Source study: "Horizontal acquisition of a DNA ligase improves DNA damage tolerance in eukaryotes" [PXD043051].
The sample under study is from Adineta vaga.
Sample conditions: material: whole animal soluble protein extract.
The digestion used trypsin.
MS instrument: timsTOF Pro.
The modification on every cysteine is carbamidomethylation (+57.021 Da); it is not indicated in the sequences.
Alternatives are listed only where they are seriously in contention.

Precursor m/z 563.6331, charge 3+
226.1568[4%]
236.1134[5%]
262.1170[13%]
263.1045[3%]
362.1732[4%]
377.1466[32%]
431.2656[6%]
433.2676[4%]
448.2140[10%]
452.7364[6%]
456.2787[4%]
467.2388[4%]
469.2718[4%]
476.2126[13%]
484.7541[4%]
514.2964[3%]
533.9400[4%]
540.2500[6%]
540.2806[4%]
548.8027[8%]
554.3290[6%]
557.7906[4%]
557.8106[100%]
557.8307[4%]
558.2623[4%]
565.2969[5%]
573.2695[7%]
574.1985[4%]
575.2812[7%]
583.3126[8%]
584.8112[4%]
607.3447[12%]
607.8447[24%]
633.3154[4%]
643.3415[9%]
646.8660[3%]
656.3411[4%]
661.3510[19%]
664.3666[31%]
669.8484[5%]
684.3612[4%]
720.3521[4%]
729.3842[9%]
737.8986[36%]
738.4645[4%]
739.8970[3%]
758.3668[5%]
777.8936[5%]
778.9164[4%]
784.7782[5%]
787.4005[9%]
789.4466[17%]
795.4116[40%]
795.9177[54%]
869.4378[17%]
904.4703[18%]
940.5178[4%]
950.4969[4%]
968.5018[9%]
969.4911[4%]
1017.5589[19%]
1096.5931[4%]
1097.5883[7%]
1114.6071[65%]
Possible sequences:
* VDFNVPLDKETGQVK, almost certain
Calculated mass: 1687.8781 Da; Precursor error: -0.4 ppm; Matched intensity: 73%; Backbone bonds with an ion: 10 of 14; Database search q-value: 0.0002; Observed mass: 1687.877 Da
Fragment assignments:
226.1568[4%] = none
236.1134[5%] = none
262.1170[13%] = internal FN
263.1045[3%] = internal DF
362.1732[4%] = b3
377.1466[32%] = internal DFN
431.2656[6%] = y4
433.2676[4%] = none
448.2140[10%] = none
452.7364[6%] = y8 2+
456.2787[4%] = none
467.2388[4%] = none
469.2718[4%] = none
476.2126[13%] = b4
484.7541[4%] = none
514.2964[3%] = y5-H2O
533.9400[4%] = none
540.2500[6%] = none
540.2806[4%] = none
548.8027[8%] = y10-H2O 2+
554.3290[6%] = none
557.7906[4%] = none
557.8106[100%] = y10 2+
557.8307[4%] = none
558.2623[4%] = b5-NH3
565.2969[5%] = none
573.2695[7%] = none
574.1985[4%] = none
575.2812[7%] = b5
583.3126[8%] = internal PLDKE
584.8112[4%] = none
607.3447[12%] = y11 2+
607.8447[24%] = none
633.3154[4%] = none
643.3415[9%] = y6-H2O
646.8660[3%] = none
656.3411[4%] = none
661.3510[19%] = y6
664.3666[31%] = y12 2+
669.8484[5%] = none
684.3612[4%] = internal PLDKET
720.3521[4%] = none
729.3842[9%] = y13-NH3 2+
737.8986[36%] = y13 2+
738.4645[4%] = none
739.8970[3%] = none
758.3668[5%] = none
777.8936[5%] = none
778.9164[4%] = none
784.7782[5%] = none
787.4005[9%] = none
789.4466[17%] = y7
795.4116[40%] = y14 2+
795.9177[54%] = y14 2+ 13C
869.4378[17%] = none
904.4703[18%] = y8
940.5178[4%] = none
950.4969[4%] = none
968.5018[9%] = none
969.4911[4%] = none
1017.5589[19%] = y9
1096.5931[4%] = y10-H2O
1097.5883[7%] = y10-NH3
1114.6071[65%] = y10